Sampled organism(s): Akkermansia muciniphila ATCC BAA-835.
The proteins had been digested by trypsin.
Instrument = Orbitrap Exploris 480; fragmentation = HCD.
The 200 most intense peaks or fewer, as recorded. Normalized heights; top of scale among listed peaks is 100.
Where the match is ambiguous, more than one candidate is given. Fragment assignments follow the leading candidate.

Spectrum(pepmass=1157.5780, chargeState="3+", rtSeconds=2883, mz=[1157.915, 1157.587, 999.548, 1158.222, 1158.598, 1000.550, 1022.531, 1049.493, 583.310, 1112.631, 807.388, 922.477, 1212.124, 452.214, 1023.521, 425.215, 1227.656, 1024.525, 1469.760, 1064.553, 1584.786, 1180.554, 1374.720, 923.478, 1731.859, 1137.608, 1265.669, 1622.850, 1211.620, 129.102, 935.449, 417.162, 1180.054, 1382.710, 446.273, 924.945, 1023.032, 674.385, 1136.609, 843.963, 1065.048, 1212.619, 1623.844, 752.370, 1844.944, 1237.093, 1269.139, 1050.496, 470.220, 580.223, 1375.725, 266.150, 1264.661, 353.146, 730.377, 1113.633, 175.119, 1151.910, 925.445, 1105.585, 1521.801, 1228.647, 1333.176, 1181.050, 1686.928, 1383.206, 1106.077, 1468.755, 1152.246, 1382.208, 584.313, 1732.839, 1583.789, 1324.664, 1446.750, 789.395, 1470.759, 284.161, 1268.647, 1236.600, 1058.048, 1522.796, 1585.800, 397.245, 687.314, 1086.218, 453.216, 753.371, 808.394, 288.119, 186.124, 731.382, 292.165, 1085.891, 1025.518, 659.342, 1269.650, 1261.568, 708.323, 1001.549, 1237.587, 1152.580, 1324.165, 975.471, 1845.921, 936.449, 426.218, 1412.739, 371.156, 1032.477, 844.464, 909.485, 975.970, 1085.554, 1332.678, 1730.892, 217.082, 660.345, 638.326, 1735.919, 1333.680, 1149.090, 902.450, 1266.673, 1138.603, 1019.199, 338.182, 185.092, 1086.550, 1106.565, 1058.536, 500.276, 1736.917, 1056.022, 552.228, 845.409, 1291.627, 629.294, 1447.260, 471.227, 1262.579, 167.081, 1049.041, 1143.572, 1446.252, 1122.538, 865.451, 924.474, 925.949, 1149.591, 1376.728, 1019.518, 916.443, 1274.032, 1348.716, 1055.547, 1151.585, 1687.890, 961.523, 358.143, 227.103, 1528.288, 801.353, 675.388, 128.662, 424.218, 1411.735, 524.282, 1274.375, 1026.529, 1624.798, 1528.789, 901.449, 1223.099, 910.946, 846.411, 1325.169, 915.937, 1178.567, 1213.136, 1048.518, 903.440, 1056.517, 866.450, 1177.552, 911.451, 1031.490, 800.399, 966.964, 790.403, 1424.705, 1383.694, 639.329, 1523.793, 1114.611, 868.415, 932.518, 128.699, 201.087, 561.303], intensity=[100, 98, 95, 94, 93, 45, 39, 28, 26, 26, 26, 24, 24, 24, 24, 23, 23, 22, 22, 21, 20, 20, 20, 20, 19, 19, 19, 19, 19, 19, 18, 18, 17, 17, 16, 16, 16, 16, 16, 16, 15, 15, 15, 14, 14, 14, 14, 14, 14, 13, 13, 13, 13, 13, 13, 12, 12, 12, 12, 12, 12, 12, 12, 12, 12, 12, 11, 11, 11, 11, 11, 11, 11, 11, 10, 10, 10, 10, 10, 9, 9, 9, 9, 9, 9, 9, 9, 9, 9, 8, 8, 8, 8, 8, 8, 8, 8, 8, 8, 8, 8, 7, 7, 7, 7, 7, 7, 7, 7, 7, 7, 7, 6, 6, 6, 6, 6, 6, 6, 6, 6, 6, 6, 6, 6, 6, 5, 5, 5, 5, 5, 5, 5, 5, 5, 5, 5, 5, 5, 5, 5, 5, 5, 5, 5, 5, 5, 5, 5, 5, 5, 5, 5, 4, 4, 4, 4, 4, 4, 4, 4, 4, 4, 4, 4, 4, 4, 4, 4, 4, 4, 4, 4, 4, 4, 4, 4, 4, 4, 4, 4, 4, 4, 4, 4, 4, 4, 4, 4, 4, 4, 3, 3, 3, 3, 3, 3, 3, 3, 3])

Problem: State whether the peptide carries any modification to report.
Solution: No reportable modification.

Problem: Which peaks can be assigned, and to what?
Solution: y9 999.55 | y9 13C 1000.55 | b9 1049.49 | y10 1112.63 | b7 807.39 | y22++ 13C 1212.12 | y11 1227.66 | b21++ 13C 1180.55 | y12 1374.72 | y14 1622.85 | y22++ 1211.62 | b8 935.45 | b4 417.16 | b21++ 1180.05 | y25++ 13C 1382.71 | y4 446.27 | b17++ 924.95 | y6 674.39 | y22++ 13C2 1212.62 | y14 13C 1623.84 | b22++ 13C 1237.09 | y23++ 13C 1269.14 | b9 13C 1050.50 | b5 580.22 | y12 13C 1375.73 | y10 13C 1113.63 | y1 175.12 | prec-NH3+++ 1151.91 | b17++ 13C 925.45 | y20++ 1105.59 | y13 1521.80 | y24++ 13C 1333.18 | b21++ 13C2 1181.05 | y25++ 13C2 1383.21 | y20++ 13C 1106.08 | prec-NH3+++ 13C 1152.25 | y25++ 1382.21 | y28-NH3++ 1583.79 | y24-NH3++ 13C 1324.66 | y26++ 13C 1446.75 | y23++ 1268.65 | b22++ 1236.60 | y13 13C 1522.80 | y29+++ 13C2 1086.22 | b7 13C 808.39 | b3 288.12 | internal-GK 186.12 | internal-YK 292.17 | y29+++ 13C 1085.89 | y23++ 13C2 1269.65 | b11 1261.57 | b6 708.32 | y9 13C2 1001.55 | b22++ 13C2 1237.59 | prec-NH3+++ 13C2 1152.58 | y24-NH3++ 1324.17 | b18++ 975.47 | b8 13C 936.45 | b9-NH3 1032.48 | b18++ 13C 975.97 | y29+++ 1085.55 | y24++ 1332.68 | b2 217.08 | y15 1735.92 | y24++ 13C2 1333.68 | y29+++ 13C3 1086.55 | y9++ 500.28 | y15 13C 1736.92 | a5 552.23 | y26++ 13C2 1447.26 | b11 13C 1262.58 | y26++ 1446.25 | b20++ 1122.54 | b17++ 13C2 925.95 | y12 13C2 1376.73 | b17-H2O++ 13C 916.44 | prec-H2O+++ 1151.59 | y6 13C 675.39 | y24-NH3++ 13C2 1325.17 | b17-H2O++ 915.94 | b9-H2O 1031.49 | b18-NH3++ 966.96 | y13 13C2 1523.79 | b16++ 868.42 | y16++ 932.52 | internal-AE 201.09 | y5 561.30

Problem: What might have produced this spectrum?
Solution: TDAEYKVQNPDGTMGKITFFDIPLDLDSIAR, probability 99%
Probable co-eluting peptide: ADPSVLFDGFQLTGLNNVSYR, 2+, precursor 1157.07. Ions: y2 338.18 | b4 371.16 | y3 425.22 | y4 524.28 | b6 583.31 | y5 638.33 | b7 730.38 | y6 752.37 | b8 845.41 | y7 865.45 | y8 922.48 | y9 1023.52 | y10 1136.61 | b11 1177.55 | y11 1264.66 | y12 1411.74 | y13 1468.76